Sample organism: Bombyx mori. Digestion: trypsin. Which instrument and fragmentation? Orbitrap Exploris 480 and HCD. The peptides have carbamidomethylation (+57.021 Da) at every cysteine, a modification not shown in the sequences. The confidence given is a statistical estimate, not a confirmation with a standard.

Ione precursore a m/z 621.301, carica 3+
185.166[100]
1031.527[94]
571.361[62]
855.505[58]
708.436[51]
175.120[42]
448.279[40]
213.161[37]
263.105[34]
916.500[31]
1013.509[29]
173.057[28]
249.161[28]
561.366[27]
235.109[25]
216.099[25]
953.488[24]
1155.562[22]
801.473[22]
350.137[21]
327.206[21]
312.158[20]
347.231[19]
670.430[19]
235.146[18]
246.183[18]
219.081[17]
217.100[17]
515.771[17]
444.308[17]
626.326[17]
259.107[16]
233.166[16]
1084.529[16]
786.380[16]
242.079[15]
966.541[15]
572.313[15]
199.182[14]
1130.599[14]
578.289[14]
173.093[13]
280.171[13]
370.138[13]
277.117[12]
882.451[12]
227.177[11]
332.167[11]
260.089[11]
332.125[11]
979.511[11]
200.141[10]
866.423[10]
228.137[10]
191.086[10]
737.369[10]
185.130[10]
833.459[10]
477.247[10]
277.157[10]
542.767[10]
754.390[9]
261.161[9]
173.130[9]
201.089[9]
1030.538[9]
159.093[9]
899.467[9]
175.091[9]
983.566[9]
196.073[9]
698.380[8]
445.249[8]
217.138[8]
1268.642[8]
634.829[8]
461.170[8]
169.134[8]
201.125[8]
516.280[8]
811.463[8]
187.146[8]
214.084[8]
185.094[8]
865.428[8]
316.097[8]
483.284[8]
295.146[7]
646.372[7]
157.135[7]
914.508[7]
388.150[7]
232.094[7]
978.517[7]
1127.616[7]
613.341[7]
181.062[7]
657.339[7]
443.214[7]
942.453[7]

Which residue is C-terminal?
Lysine, symbol K.

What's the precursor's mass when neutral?
Evaluating 3 × (m/z − 1.00728) gives 1860.881 Da.

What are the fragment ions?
[(235.109, "a_2"), (246.183, "y_2"), (263.105, "b_2"), (332.125, "b_3-H2O"), (350.137, "b_3"), (477.247, "y_9++"), (542.767, "y_10++"), (578.289, "y_11++"), (626.326, "y_6"), (634.829, "y_12++"), (737.369, "y_7-NH3"), (754.390, "y_7"), (865.428, "y_8-NH3"), (882.451, "y_8"), (953.488, "y_9"), (1084.529, "y_10"), (1155.562, "y_11"), (1268.642, "y_12")]

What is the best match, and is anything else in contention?
FDSMLLAMAQQHEGGVK (90%)

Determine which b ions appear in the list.
b2 and b3.

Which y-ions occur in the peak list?
y2, y6, y7, y8, y9, y10, y11 and y12.

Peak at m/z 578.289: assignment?
The ion at m/z 578.289 is y_11++, corresponding to the last 11 residues (AMAQQHEGGVK), charge 2+.